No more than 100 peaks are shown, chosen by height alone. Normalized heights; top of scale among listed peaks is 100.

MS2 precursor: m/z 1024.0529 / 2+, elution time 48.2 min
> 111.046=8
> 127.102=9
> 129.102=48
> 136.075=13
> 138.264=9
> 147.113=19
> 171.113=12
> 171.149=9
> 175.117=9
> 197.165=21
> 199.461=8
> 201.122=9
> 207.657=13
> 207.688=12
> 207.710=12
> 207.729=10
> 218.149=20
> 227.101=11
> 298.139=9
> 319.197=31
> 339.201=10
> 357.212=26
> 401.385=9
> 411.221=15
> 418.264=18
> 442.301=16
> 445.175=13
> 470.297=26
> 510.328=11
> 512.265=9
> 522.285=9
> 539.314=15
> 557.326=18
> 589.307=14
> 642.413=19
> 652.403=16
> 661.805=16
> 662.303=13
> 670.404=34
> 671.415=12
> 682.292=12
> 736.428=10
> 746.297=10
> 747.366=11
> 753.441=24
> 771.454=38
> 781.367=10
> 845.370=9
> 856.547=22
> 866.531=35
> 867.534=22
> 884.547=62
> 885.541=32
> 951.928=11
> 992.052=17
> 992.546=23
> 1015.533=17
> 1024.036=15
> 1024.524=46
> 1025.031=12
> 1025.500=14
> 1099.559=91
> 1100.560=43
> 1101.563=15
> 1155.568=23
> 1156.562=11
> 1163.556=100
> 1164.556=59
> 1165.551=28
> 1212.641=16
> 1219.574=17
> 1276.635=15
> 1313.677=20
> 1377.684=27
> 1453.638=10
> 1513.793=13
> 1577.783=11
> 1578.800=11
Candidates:
#1 KLDLSLTIPEAM[Oxidation]ATEVTAK [very strong, 99%]
Modifications: oxidation on M12; Calculated mass: 2046.0919 Da; Cleavages seen: 10 of 18; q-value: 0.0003; Observed mass: 2046.091 Da; Order taken from the database: K1-D3, P9-E15
Assignments: y1 at 147.113, y2 at 218.149, y3 at 319.197, y4 at 418.264, y11 at 1163.556, y12 at 1276.635, y13 at 1377.684, y15 at 1577.783, b3 at 357.212, b4 at 470.297, b5 at 557.326, b6 at 670.404, b7 at 771.454, b8 at 884.547, y1-H2O at 129.102, y2-NH3 at 201.122, y11-CH4SO at 1099.559, y12-CH4SO at 1212.641, y15-CH4SO at 1513.793, b3-H2O at 339.201, b5-H2O at 539.314, b6-H2O at 652.403, b7-H2O at 753.441, b8-H2O at 866.531, a4 at 442.301, a6 at 642.413, a8 at 856.547, prec-CH4SO²⁺ at 992.052, prec-NH3²⁺ at 1015.533, internal-PE at 227.101, internal-PEA at 298.139, internal-IPEA at 411.221, internal-PEAM[Oxidation] at 445.175, b8-H2O isotope at 867.534, prec-CH4SO²⁺ isotope at 992.546, y11-CH4SO isotope at 1100.560, y11-CH4SO 2nd isotope at 1101.563, y11 isotope at 1164.556, y11 2nd isotope at 1165.551, y15 isotope at 1578.800

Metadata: Enzymatic digestion was performed using trypsin. Instrument used: Q Exactive. Fragmentation used: HCD.